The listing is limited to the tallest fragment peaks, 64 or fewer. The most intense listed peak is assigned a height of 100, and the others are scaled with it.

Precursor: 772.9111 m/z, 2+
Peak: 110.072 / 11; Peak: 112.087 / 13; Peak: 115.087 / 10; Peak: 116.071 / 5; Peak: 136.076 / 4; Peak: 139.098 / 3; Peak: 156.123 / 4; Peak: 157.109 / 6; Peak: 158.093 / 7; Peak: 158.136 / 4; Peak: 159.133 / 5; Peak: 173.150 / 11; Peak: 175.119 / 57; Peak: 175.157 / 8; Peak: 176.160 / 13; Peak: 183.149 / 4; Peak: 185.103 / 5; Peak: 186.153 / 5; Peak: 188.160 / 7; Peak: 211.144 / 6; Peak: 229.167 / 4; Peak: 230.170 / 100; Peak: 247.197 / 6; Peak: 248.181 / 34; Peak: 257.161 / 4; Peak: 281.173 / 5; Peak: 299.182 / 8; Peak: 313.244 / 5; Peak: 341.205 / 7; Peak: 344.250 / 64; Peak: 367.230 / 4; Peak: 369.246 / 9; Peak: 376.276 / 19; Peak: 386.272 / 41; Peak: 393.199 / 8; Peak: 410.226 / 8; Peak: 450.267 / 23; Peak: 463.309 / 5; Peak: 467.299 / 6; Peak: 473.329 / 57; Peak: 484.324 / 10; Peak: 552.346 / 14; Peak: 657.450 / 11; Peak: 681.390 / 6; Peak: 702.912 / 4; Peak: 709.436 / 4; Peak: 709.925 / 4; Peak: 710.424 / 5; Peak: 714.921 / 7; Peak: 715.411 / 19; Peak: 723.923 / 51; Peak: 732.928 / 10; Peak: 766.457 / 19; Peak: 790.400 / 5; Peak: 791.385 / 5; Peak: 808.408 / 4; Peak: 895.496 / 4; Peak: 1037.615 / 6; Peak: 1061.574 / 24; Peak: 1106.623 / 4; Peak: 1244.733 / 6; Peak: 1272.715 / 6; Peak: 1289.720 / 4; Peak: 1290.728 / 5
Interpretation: [TMT6plex]-RPS[Phospho]EGPQPLVR (99%)
PTMs: a TMT 6/10/11-plex tag on the N-terminus and phosphorylation on S3
Molecular formula: C61[13C]4H111N19[15N]O21P
Calculated monoisotopic mass: 1543.8075 Da
Error: +0.1 ppm
Order not fixed by the main ion series: P2-S3, P6-Q7, P8-V10
Matched peaks: 230.170 -> cleaved tag; 175.119 -> y1; 723.923 -> precursor-98(2+); 386.272 -> b1; 1061.574 -> y10-98; 766.457 -> y7; 552.346 -> b3-98; 112.087 -> imm. R-17; 484.324 -> y4; 158.093 -> y1-17; 681.390 -> b4-98; 467.299 -> y4-17; 157.109 -> y1-18; 895.496 -> y8; 257.161 -> y2-17; 709.436 -> y6

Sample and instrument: Sample: Homo sapiens. The mass spectrometer used for acquisition was Q Exactive.